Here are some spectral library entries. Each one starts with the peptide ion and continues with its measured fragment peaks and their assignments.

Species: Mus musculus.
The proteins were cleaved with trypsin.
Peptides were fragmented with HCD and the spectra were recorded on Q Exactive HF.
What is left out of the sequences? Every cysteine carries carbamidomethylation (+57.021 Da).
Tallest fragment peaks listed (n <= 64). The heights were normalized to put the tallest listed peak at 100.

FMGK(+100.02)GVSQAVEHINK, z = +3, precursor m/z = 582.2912
101.071	9	immonium Q
104.053	5	immonium M
105.066	5	?
110.071	12	immonium H
120.071	3	?
120.081	80	immonium F
129.102	31	y1-H2O
130.086	9	y1-NH3
136.076	4	?
147.113	13	y1
157.097	6	?
157.134	4	?
158.096	7	?
175.119	6	?
184.097	67	?
201.124	5	?
203.118	100	?
207.112	5	?
216.098	11	?
216.316	23	?
223.107	5	?
223.155	4	?
226.119	3	?
227.102	13	?
240.134	4	?
244.129	4	y2-NH3
246.145	5	?
251.121	63	a2
251.150	5	?
261.155	22	y2
267.108	7	?
268.129	5	?
279.116	9	b2
286.140	18	?
287.137	7	int. SQA
300.192	4	?
304.691	4	?
314.135	4	?
325.150	6	?
343.161	19	int. GK(+100.02)G
346.676	4	?
353.164	4	?
366.176	8	int. VEH
374.239	8	y3
380.193	6	int. EHI
414.235	4	?
417.181	5	int. MGK(+100.02)
437.215	5	int. AVEH
442.232	4	int. GK(+100.02)GV
511.303	15	y4
513.270	4	y9++
550.298	4	?
591.318	4	y11++
593.330	11	?
640.340	11	y5
652.300	4	?
720.338	3	b6
739.414	10	y6
765.387	4	?
810.448	12	y7
837.432	3	?
921.472	5	y8-NH3
1025.537	13	y9
1181.628	6	y11
Certainty: good

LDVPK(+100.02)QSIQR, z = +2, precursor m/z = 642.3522
101.071	21	immonium Q
102.055	5	?
110.072	35	?
115.087	9	?
120.081	30	?
129.102	36	?
130.086	15	?
136.076	27	?
141.103	10	?
147.113	22	?
165.055	8	?
168.102	6	?
169.097	9	?
169.134	4	int. VP-CO
175.119	38	y1
182.082	10	?
183.113	13	?
184.097	43	?
187.108	4	?
197.128	5	int. VP
201.123	22	a2
207.113	5	?
216.098	8	int. QS
226.119	6	?
226.156	5	?
229.118	61	b2
230.081	4	?
261.156	7	?
298.139	13	?
298.177	9	int. PK(+100.02)-CO
300.192	5	a3
303.178	8	y2
304.667	5	?
326.171	21	int. PK(+100.02)
328.190	5	b3
348.188	9	?
381.150	5	?
397.210	11	?
399.163	10	?
420.764	7	?
428.755	24	?
454.232	8	int. PK(+100.02)Q
461.271	5	?
470.252	6	y7-NH3++
478.762	100	y7++
503.293	17	y4
512.250	6	?
528.294	10	y8++
592.833	5	?
611.315	6	?
614.327	5	y5-NH3
627.312	5	?
631.353	36	y5
721.328	4	?
724.395	6	?
806.407	11	?
823.467	5	?
856.501	14	?
859.463	16	y6
885.575	4	?
920.492	5	?
956.517	66	y7
1034.496	6	?
1055.584	7	y8
Certainty: firm